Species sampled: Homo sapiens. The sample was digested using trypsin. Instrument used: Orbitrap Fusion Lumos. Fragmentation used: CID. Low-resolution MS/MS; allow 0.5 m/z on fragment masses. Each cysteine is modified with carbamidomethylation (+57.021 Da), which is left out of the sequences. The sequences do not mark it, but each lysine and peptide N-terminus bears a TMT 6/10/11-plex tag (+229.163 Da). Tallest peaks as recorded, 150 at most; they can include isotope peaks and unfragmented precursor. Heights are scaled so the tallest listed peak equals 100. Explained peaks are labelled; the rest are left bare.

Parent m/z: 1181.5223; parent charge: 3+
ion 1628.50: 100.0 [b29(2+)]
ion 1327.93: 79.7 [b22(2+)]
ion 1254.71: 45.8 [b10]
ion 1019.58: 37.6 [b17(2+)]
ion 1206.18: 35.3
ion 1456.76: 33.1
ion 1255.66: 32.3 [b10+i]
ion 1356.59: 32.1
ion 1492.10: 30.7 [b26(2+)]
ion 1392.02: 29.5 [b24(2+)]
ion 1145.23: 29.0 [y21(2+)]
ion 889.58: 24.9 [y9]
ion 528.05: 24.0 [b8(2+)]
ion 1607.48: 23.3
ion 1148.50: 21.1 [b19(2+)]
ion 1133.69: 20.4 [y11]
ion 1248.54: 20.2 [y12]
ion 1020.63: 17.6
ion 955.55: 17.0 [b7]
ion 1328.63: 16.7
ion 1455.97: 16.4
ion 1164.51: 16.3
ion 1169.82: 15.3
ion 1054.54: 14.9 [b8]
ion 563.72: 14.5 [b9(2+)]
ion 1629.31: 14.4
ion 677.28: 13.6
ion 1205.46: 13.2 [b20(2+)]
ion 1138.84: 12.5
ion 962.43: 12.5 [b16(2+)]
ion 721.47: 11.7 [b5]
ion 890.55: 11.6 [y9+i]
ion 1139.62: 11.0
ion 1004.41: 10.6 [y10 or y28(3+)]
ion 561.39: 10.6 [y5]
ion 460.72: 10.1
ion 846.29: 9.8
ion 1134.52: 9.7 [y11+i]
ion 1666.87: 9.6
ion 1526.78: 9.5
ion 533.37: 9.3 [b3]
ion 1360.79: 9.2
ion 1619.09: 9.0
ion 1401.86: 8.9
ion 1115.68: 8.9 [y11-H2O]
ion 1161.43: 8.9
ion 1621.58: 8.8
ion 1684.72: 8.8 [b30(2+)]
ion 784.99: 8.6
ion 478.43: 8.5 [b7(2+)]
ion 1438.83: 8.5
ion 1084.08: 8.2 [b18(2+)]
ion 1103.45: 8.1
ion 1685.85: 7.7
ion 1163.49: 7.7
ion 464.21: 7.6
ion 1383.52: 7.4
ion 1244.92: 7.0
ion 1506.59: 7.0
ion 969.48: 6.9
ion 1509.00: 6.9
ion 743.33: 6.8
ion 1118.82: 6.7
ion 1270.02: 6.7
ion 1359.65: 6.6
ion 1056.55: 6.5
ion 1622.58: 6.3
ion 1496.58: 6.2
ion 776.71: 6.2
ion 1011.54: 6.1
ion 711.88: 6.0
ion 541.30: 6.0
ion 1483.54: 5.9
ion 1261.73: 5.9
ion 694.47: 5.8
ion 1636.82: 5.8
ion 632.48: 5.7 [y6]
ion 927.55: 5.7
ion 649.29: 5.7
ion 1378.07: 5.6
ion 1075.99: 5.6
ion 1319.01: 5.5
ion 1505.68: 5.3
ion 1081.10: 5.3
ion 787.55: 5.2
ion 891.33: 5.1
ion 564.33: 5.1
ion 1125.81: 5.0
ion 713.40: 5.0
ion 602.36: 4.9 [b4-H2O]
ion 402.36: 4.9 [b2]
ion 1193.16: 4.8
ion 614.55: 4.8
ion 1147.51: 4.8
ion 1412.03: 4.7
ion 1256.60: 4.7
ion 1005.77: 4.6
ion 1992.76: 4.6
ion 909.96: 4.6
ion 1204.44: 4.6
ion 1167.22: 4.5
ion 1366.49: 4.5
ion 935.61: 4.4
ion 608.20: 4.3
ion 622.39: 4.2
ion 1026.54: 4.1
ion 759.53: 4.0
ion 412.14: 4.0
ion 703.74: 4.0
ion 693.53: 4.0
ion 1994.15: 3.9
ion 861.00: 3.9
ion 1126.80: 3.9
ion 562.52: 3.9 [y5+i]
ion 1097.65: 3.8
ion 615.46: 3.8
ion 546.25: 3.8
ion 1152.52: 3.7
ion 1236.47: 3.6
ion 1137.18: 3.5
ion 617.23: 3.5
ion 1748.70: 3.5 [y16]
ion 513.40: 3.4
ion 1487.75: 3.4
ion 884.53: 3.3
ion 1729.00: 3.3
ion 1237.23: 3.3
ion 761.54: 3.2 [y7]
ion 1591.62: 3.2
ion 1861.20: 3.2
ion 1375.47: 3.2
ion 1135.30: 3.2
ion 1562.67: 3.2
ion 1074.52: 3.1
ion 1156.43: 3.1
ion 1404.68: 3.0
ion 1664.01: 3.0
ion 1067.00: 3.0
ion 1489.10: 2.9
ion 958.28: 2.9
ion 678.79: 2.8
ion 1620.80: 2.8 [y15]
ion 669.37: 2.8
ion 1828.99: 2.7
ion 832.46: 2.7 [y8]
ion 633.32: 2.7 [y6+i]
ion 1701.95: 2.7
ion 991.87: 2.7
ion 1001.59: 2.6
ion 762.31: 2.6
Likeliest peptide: TAMSTPHVAEPAENEQDEQDEN[+0.9840]GAEASADLR, 0.98
PTMs: deamidation on N22; Error: -3.9 ppm; Backbone bonds with an ion: 20 of 30; Protein: Moesin (MSN, P26038); Residues whose order the peaks leave open: T1-A2, S4-T5, P6-H7, P11-E15, E21-N22, S27-D29